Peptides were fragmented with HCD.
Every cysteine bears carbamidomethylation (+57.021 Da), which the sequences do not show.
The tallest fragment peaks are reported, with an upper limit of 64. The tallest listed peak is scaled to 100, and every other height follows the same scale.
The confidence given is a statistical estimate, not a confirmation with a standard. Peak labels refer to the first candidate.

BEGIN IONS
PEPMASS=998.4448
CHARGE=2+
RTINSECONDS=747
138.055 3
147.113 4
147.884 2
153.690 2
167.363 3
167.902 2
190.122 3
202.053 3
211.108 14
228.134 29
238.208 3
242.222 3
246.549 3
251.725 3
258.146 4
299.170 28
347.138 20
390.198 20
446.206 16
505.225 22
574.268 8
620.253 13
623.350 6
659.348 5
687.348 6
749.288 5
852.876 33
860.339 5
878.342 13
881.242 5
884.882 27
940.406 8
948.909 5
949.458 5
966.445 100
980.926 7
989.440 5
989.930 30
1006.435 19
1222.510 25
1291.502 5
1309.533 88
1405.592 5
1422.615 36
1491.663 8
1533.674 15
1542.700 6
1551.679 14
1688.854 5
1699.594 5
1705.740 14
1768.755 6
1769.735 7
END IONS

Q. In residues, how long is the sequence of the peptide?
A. 17 residues in total.

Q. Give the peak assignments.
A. 147.11 y1 | 211.11 b2-NH3 | 228.13 b2 | 258.15 y2-H2O | 299.17 b3 | 347.14 internal-QAM[Oxidation] | 390.20 y3 | 446.21 b4 | 505.23 y4 | 574.27 b5 | 620.25 y5 | 623.35 b6-CH4SO | 687.35 b6 | 749.29 y6 | 852.88 y15-CH4SO++ | 878.34 y7 | 884.88 y15++ | 940.41 y16-NH3++ | 948.91 y16++ | 966.45 precursor-CH4SO++ | 989.44 precursor-H2O++ | 989.93 precursor-NH3++ | 1006.44 y8 | 1222.51 y10 | 1309.53 y11 | 1405.59 y12-NH3 | 1422.62 y12 | 1491.66 b13 | 1542.70 b14-CH4SO | 1768.76 y15

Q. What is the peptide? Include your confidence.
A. VQAM[Oxidation]QISSEKEEDDNEK [99%]